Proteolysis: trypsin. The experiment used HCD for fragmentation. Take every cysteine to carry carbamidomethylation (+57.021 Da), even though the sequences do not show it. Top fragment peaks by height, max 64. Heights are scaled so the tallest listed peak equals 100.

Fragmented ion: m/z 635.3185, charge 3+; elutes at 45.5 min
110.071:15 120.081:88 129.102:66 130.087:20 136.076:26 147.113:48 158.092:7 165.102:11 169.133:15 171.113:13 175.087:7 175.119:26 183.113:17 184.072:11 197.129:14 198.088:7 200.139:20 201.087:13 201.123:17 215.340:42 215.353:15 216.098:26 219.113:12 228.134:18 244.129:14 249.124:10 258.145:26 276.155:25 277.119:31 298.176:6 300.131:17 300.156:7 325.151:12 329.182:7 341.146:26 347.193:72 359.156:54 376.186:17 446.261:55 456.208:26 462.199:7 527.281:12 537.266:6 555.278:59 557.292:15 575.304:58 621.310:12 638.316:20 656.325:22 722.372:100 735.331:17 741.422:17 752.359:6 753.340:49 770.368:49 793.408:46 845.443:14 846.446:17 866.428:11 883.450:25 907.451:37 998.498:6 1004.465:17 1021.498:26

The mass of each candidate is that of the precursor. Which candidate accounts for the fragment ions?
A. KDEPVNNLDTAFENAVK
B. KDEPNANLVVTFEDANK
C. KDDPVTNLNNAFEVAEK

Answer: C
The matched b and y ions number 2 for A, 2 for B and 16 for C.

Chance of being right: 99%
Peak labels: F immonium = 120.081, y1-H2O = 129.102, y1-NH3 = 130.087, y1 = 147.113, int. PV-CO = 169.133, int. VA = 171.113, int. VT-H2O = 183.113, int. PV = 197.129, int. TN-H2O = 198.088, int. NL-CO = 200.139, int. AE = 201.087, int. VT = 201.123, int. TN = 216.098, int. AF = 219.113, int. NL = 228.134, b2 = 244.129, int. FE-CO = 249.124, y2-H2O = 258.145, y2 = 276.155, int. FE = 277.119, int. PVT = 298.176, int. NNA = 300.131, int. EVA = 300.156, y3-H2O = 329.182, b3-H2O = 341.146, y3 = 347.193, b3 = 359.156, int. FEV = 376.186, y4 = 446.261, b4 = 456.208, int. NAFE = 462.199, a5 = 527.281, b5-H2O = 537.266, b5 = 555.278, y5-H2O = 557.292, y5 = 575.304, b6-H2O = 638.316, b6 = 656.325, y6 = 722.372, b7-H2O = 752.359, b7-NH3 = 753.340, b7 = 770.368, y7 = 793.408, b8-NH3 = 866.428, b8 = 883.450, y8 = 907.451, y9-NH3 = 1004.465, y9 = 1021.498